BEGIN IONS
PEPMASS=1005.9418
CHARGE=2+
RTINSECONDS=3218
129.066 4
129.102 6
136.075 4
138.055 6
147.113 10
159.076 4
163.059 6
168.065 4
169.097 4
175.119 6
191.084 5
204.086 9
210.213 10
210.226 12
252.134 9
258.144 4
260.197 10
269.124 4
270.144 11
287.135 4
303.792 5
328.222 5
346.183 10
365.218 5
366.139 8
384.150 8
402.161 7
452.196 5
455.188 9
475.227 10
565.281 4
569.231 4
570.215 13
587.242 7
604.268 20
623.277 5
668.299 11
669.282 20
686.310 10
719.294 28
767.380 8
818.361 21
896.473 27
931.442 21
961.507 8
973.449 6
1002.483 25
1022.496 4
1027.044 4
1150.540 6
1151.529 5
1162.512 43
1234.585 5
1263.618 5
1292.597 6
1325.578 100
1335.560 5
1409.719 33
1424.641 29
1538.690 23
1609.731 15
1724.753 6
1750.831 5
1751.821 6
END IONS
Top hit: GAGTDANVYC(cam)ALVDEEGNR
Conf.: 0.99
Calculated monoisotopic mass: 2009.8749 Da; Matched intensity: 64%; Bond coverage: 15 of 18; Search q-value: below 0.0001; From protein: Arachidonate 5-lipoxygenase-like (LOC116294452, A0A6P8HNF4)
Interpreted peaks:
b2 129.066
imm(Y) 136.075
int(GT) 159.076
y1 175.119
b4-H2O 269.124
b4 287.135
y3 346.183
b5-H2O 384.150
b5 402.161
b6-H2O 455.188
y4 475.227
b7-H2O 569.231
b7-NH3 570.215
b7 587.242
y5 604.268
b8-H2O 668.299
b8-NH3 669.282
b8 686.310
y6 719.294
y7 818.361
y8 931.442
y9 1002.483
y10 1162.512
b13 1292.597
y11 1325.578
y12 1424.641
y13 1538.690
y14 1609.731
y15 1724.753

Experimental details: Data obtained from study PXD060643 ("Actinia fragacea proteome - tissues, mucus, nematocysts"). The sample material stems from Actinia fragacea. Sample details: material: nematocysts; extract: SDT buffer protein extract, trypsin digest. The enzyme used for digestion was trypsin. Source instrument: Q Exactive HF.